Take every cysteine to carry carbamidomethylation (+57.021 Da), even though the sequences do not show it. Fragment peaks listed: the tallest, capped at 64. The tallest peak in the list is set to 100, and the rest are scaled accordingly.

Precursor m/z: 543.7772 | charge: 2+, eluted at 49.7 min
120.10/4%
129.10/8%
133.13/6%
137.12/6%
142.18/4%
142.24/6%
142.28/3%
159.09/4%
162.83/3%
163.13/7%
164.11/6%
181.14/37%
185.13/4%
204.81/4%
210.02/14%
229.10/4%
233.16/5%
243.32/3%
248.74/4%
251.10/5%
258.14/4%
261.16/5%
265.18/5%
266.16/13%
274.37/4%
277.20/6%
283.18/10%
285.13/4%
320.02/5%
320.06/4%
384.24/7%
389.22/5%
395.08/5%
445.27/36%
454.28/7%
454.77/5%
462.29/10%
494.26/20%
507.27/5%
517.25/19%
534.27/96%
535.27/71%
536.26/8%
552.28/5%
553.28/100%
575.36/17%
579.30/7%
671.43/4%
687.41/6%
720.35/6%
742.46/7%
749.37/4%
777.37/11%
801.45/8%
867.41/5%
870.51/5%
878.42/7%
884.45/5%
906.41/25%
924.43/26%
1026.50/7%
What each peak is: 181.14 -> y1 +R(+6) | 553.28 -> y4 +WGE | 867.41 -> y8 | 924.43 -> y9 +G | 534.27 -> b6 | 720.35 -> b7 +W | 777.37 -> b8 +G | 906.41 -> b9 +E | 163.13 -> y1-H2O | 164.11 -> y1-NH3 | 536.26 -> y4-NH3 | 517.25 -> b6-NH3 | 749.37 -> a8 | 878.42 -> a9 | 535.27 -> p-NH3^2 | 159.09 -> W immonium
Call: R(+6)GAAGDWGER(+6)
Confidence: near certain
Modified residues: a heavy SILAC label on R1 and a heavy SILAC label on R10 | Elemental formula: C32[13C]12H67N17O15 | Calculated mass: 1085.5405 Da | Precursor mass error: -0.6 ppm | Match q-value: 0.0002 | From protein: Nucleolar and coiled-body phosphoprotein 1 (NOLC1, Q14978) | Residues: 648-657 | Species: Homo sapiens

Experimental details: Sample organism: Homo sapiens. Conditions of this sample: strain: HEK293T; material: cells; extract: FLAG pull-down of PP7-tagged RNA. Digested with trypsin. Mass spectrometer: Orbitrap Fusion. Fragmentation method: HCD.